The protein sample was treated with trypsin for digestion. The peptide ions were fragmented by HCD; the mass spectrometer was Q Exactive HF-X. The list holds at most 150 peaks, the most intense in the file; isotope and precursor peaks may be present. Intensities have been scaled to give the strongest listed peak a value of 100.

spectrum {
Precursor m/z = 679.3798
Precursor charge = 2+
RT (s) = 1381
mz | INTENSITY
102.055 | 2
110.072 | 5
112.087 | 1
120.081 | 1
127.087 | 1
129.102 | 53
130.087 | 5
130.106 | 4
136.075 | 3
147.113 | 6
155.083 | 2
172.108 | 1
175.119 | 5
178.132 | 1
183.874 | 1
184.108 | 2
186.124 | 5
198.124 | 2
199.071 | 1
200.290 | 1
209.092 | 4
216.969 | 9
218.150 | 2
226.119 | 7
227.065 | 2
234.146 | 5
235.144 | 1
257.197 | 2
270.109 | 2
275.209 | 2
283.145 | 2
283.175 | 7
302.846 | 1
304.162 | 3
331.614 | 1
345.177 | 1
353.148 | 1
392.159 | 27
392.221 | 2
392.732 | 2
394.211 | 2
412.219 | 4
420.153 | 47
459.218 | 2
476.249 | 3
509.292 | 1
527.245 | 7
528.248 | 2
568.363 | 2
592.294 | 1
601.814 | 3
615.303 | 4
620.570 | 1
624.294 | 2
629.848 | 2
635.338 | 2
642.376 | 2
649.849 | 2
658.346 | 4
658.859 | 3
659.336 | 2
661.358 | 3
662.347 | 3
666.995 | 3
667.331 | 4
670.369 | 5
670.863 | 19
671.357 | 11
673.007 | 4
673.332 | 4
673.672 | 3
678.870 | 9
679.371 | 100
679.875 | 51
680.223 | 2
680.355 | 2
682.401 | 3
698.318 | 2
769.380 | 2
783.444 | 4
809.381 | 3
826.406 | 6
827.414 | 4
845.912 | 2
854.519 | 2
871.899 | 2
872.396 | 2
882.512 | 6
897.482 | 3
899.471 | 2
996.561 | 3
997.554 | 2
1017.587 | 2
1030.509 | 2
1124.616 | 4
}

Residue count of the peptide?
It has 12 residues.

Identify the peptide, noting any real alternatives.
  RVQALNTVNQSK - very high

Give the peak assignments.
ion	m/z
imm R-NH3	112.087
y1-H2O	129.102
y1-NH3	130.087
y1-H2O 13C	130.106
y1	147.113
y2	234.146
y3-NH3	345.177
b7++	392.221
y4-NH3	459.218
y4	476.249
b5	568.363
y6-H2O	658.346
y6-NH3	659.336
prec-H2O++	670.369
prec-NH3++	670.863
b6	682.401
b7	783.444
a8	854.519
b8	882.512
b9	996.561
b10	1124.616

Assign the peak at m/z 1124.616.
For m/z 1124.616, the assignment is b10: the first 10 residues (RVQALNTVNQ), charge 1+.

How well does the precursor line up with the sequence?
Calculated m/z: 679.3810; error: -1.7 ppm.

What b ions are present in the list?
b5, b6, b7, b8, b9 and b10.

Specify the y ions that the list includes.
y1, y2 and y4.